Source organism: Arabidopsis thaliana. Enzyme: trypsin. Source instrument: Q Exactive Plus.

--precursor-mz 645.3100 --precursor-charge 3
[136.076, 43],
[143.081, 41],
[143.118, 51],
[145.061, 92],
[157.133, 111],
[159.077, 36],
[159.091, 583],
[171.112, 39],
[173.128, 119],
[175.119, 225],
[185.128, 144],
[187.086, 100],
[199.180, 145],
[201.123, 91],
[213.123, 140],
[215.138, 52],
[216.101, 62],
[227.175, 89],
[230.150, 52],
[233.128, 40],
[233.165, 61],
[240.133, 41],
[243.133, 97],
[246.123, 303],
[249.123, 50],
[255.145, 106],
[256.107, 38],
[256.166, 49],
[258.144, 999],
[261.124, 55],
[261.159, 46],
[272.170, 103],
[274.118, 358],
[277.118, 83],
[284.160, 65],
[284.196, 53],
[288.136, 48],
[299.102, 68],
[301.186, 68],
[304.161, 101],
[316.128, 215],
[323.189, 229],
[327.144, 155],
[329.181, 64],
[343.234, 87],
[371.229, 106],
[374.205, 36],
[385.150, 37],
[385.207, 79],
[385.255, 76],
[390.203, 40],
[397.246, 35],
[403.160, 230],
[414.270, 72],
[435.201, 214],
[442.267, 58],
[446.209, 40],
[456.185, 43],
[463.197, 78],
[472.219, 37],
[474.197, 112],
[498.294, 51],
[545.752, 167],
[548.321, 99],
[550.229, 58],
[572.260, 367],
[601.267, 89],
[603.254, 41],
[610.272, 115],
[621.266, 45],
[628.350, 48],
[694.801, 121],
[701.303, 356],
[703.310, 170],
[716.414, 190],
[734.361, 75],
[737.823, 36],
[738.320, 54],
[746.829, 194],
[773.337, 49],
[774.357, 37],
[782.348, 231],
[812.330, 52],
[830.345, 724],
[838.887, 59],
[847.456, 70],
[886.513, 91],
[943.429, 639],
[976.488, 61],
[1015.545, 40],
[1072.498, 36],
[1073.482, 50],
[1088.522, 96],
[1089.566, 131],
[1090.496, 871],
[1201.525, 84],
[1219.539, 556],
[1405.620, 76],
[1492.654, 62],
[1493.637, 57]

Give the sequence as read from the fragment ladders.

Precursor neutral mass is 1932.908 Da (m/z 645.3100, charge state 3+).

Series: y; read from: C-terminus; start: water plus a proton (19.018):
y1 175.119: +156.101 = R
y2 304.161: +129.042 = E
y3 435.201: +131.040 = M
y4 572.260: +137.059 = H
y5 701.303: +129.043 = E
y6 830.345: +129.042 = E
y7 943.429: +113.084 = L/I
y8 1090.496: +147.067 = F
y9 1219.539: +129.043 = E
y10 1405.620: +186.081 = W
y11 1492.654: +87.034 = S
Final y -> MH+: 441.26 = an unread stretch

Beginning at a proton (1.007), read the b ions from the N-terminus:
b2 145.061: +144.054 = possibly G + S (order not shown)
b3 258.144: +113.083 = L/I
b4 371.229: +113.085 = L/I
b5 442.267: +71.038 = A

Reading, N- to C-terminus: <gap 144.054>LLASWEFLEEHMER (unresolved stretches are given as masses). L = Leu or Ile.

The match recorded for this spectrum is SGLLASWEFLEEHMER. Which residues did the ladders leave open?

Gap 144.054 -> SG (144.053)
Whole peptide: calculated 1932.904 Da, measured 1932.908.

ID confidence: 0.99
Peaks accounted for: 143.118 internal GL-CO | 145.061 b(2) | 157.133 internal LA-CO | 159.077 internal AS | 159.091 immonium W | 171.112 internal GL | 175.119 y(1) | 185.128 internal LA | 199.180 internal LL-CO | 215.138 internal LE-CO | 227.175 internal LL | 230.150 a(3) | 233.165 internal FL-CO | 240.133 b(3)-H2O | 243.133 internal LE | 246.123 internal SW-CO | 249.123 internal EF-CO | 256.107 internal SW-H2O | 258.144 b(3) | 261.159 internal FL | 274.118 internal SW | 277.118 internal EF | 284.196 internal GLL | 288.136 internal WE-CO | 304.161 y(2) | 316.128 internal WE | 343.234 a(4) | 371.229 b(4) | 385.150 internal SWE-H2O | 390.203 internal EFL | 403.160 internal SWE | 414.270 a(5) | 435.201 y(3) | 442.267 b(5) | 463.197 internal WEF | 472.219 y(7)²⁺ | 474.197 internal ASWE | 545.752 y(8)²⁺ | 550.229 internal SWEF | 572.260 y(4) | 601.267 y(9)-H2O²⁺ | 610.272 y(9)²⁺ | 694.801 y(10)-NH3²⁺ | 701.303 y(5) | 703.310 y(10)²⁺ | 737.823 y(11)-H2O²⁺ | 738.320 y(11)-NH3²⁺ | 746.829 y(11)²⁺ | 773.337 y(12)-H2O²⁺ | 782.348 y(12)²⁺ | 812.330 y(6)-H2O | 830.345 y(6) | 838.887 y(13)²⁺ | 943.429 y(7) | 1090.496 y(8) | 1201.525 y(9)-H2O | 1219.539 y(9) | 1405.620 y(10) | 1492.654 y(11)